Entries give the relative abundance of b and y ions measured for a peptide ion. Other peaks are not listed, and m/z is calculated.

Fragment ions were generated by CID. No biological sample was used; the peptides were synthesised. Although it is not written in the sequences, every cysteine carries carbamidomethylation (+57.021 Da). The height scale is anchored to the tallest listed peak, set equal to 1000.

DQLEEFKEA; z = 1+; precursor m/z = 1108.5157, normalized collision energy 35
347.193 | 30 [y3]; 357.177 | 20 [b3];
486.219 | 40 [b4]; 494.261 | 90 [y4];
615.262 | 140 [b5]; 623.304 | 60 [y5];
752.346 | 40 [y6]; 762.330 | 270 [b6];
865.430 | 50 [y7]; 890.425 | 70 [b7];
993.489 | 220 [y8]; 1019.468 | 1000 [b8]

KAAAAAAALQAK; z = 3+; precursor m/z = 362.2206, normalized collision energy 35
147.113 | 40 [y1]; 218.150 | 80 [y2];
230.150 | 100 [y4^2+]; 242.648 | 200 [b6^2+];
265.668 | 460 [y5^2+]; 271.176 | 20 [b3];
278.166 | 800 [b7^2+]; 301.187 | 530 [y6^2+];
313.685 | 940 [b8^2+]; 336.706 | 130 [y7^2+];
342.214 | 60 [b4]; 346.208 | 320 [y3];
370.227 | 160 [b9^2+]; 372.224 | 20 [y8^2+];
413.251 | 340 [b5]; 434.256 | 90 [b10^2+];
443.261 | 20 [y10^2+]; 459.293 | 1000 [y4];
469.775 | 90 [b11^2+]; 478.780 | 100 [y11^2+];
484.288 | 810 [b6]; 530.330 | 760 [y5];
555.325 | 540 [b7]; 601.367 | 220 [y6];
626.362 | 160 [b8]

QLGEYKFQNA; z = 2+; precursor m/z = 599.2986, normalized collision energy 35
204.098 | 40 [y2]; 242.150 | 40 [b2];
332.156 | 20 [y3]; 428.214 | 40 [b4];
433.724 | 20 [b7^2+]; 478.727 | 30 [y8^2+];
479.225 | 50 [y4]; 497.753 | 20 [b8^2+];
535.269 | 40 [y9^2+]; 554.775 | 70 [b9^2+];
591.277 | 1000 [b5]; 607.320 | 80 [y5];
719.372 | 20 [b6]; 770.383 | 200 [y6];
866.441 | 20 [b7]; 899.426 | 20 [y7];
956.447 | 160 [y8]; 994.499 | 60 [b8]